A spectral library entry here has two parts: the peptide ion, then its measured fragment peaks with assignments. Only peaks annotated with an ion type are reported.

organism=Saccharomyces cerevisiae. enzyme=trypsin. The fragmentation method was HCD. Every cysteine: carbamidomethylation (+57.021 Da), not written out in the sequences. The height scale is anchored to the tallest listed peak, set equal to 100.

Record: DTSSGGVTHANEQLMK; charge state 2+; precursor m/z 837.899
101.072, int 13 Imm-Q
104.054, int 13 Imm-M
110.072, int 13 Imm-H
129.103, int 47 y1-H2O
130.087, int 38 y1-NH3
147.114, int 77 y1
199.073, int 38 b2-H2O
217.083, int 40 b2
260.145, int 18 y2-H2O
278.156, int 90 y2
286.107, int 38 b3-H2O
391.242, int 46 y3
485.750, int 22 y8²⁺
505.191, int 20 b6
519.303, int 21 y4
604.262, int 36 b7
642.829, int 33 y12²⁺
686.343, int 43 y13²⁺
729.859, int 52 y14²⁺
762.389, int 30 y6
828.892, int 50 prec-H2O²⁺
829.391, int 100 prec-NH3²⁺
833.427, int 50 y7
913.407, int 27 b10
970.484, int 57 y8
1071.533, int 75 y9
1156.496, int 45 b12
1284.548, int 32 b13
1397.638, int 24 b14
1398.635, int 30 b14 M+1
Assignment confidence: 0.99

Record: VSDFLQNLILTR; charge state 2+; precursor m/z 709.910
101.071, int 7 Imm-Q
120.081, int 45 Imm-F
159.114, int 7 a2
175.120, int 13 y1
187.109, int 8 b2
276.169, int 7 y2
284.126, int 11 b3-H2O
302.137, int 24 b3
341.222, int 100 internal NLI
350.138, int 15 internal SDF
356.197, int 5 internal LQN
389.254, int 24 y3
421.212, int 12 a4
449.207, int 6 b4
463.222, int 7 internal SDFL
502.339, int 16 y4
615.425, int 11 y5
729.468, int 33 y6
840.503, int 7 y7-NH3
857.527, int 51 y7
970.612, int 27 y8
1117.684, int 11 y9
1232.706, int 14 y10
1319.747, int 7 y11
Assignment confidence: 0.99

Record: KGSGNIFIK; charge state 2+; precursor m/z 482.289
84.081, int 73 Imm-K-NH3
86.097, int 100 Imm-L/I
87.056, int 4 Imm-N
101.108, int 3 a1
120.082, int 32 Imm-F
129.103, int 56 y1-H2O
130.087, int 22 y1-NH3
147.114, int 38 y1
169.099, int 3 b2-NH3
186.125, int 3 b2
242.188, int 3 y2-H2O
260.199, int 14 y2
407.269, int 8 y3
427.199, int 4 b5-NH3
444.224, int 4 b5
473.776, int 14 prec-NH3²⁺
540.284, int 6 b6-NH3
557.310, int 16 b6
676.382, int 3 a7
687.353, int 6 b7-NH3
704.376, int 31 b7
778.454, int 7 y7
800.436, int 4 b8-NH3
817.463, int 7 b8
835.476, int 24 y8
Assignment confidence: 0.99